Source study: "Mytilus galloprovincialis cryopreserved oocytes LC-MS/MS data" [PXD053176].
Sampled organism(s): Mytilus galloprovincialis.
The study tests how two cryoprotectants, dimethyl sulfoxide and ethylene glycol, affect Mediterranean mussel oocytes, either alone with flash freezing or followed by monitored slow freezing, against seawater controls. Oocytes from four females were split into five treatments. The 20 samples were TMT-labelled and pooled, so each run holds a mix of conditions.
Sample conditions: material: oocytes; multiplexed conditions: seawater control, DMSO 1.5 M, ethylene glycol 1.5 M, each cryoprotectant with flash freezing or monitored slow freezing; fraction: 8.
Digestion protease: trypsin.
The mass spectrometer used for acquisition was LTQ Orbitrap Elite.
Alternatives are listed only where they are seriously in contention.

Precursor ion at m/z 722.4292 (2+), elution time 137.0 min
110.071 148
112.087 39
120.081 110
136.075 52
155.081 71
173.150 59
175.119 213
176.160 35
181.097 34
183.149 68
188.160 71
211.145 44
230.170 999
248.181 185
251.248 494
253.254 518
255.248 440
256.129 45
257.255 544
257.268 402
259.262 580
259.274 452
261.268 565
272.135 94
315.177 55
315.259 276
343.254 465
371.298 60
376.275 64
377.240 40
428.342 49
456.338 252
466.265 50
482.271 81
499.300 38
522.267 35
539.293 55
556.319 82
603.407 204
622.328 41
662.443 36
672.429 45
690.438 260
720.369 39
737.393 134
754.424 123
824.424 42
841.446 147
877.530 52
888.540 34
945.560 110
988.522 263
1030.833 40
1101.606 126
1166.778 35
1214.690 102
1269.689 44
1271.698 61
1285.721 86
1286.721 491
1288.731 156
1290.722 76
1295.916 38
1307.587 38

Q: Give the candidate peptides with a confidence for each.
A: (tmt)-LIFSPTGPLNR - 99%

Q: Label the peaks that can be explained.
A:
ion	m/z
y1 +R	175.119
y4 +PLN	499.300
y5 +G	556.319
y7 +PT	754.424
y8 +S	841.446
y9 +F	988.522
y10 +I	1101.606
b1 +(tmt)-L	343.254
b2 +I	456.338
b3 +F	603.407
b4 +S	690.438
b6 +PT	888.540
b7 +G	945.560
y2-NH3	272.135
y4-NH3	482.271
y5-NH3	539.293
y7-NH3	737.393
y8-NH3	824.424
b4-H2O	672.429
a1	315.259
a2	428.342
a4	662.443
internal-PTG	256.129
internal-PTGPL	466.265
immonium R-NH3	112.087
immonium F	120.081
cleaved tag	230.170

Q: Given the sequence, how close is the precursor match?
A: Calculation gives m/z 722.4297, hence an error of -0.7 ppm.